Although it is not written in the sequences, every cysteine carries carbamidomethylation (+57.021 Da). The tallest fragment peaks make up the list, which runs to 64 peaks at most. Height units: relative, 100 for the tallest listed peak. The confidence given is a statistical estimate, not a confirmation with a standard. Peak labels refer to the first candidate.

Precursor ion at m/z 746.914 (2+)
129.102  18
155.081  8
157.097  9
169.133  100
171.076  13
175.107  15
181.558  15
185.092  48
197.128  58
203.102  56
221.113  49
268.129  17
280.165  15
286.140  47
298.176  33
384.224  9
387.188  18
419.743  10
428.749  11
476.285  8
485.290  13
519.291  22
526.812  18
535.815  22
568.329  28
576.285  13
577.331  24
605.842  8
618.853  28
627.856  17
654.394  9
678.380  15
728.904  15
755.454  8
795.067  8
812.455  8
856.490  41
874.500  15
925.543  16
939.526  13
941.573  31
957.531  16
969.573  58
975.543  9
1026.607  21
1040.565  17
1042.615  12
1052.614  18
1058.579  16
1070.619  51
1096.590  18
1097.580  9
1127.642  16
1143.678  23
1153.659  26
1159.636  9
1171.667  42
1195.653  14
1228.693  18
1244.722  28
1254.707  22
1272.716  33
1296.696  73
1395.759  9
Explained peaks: 221.113: y2, 1096.590: y10, 1195.653: y11, 1296.696: y12, 1395.759: y13, 197.128: b2, 298.176: b3, 654.394: b6, 856.490: b8, 428.749: b8²⁺, 969.573: b9, 485.290: b9²⁺, 1070.619: b10, 535.815: b10²⁺, 1171.667: b11, 1272.716: b12, 203.102: y2-H2O, 280.165: b3-H2O, 419.743: b8-H2O²⁺, 476.285: b9-H2O²⁺, 1052.614: b10-H2O, 526.812: b10-H2O²⁺, 1153.659: b11-H2O, 577.331: b11-H2O²⁺, 1254.707: b12-H2O, 627.856: b12-H2O²⁺, 678.380: b13-H2O²⁺, 169.133: a2, 941.573: a9, 1143.678: a11, 1244.722: a12
ID: PVTVTRTTITTTTT (confident)
Formula: C63H113N17O24
Calculated mass: 1491.8144 Da
Intensity explained: 64%
Cleavages seen: 10 of 13
Protein: Myeloid-associated differentiation marker (MYADM, Q96S97)
Position in protein: 2-15
Taxon: Homo sapiens
Precursor neutral mass: 1491.813 Da
Peptide ends: one end was not made by the enzyme
Order not shown by the fragments: T5-R6

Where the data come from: The sample comes from Homo sapiens. Digested with chymotrypsin. Instrument: Orbitrap Eclipse (fragmentation by HCD).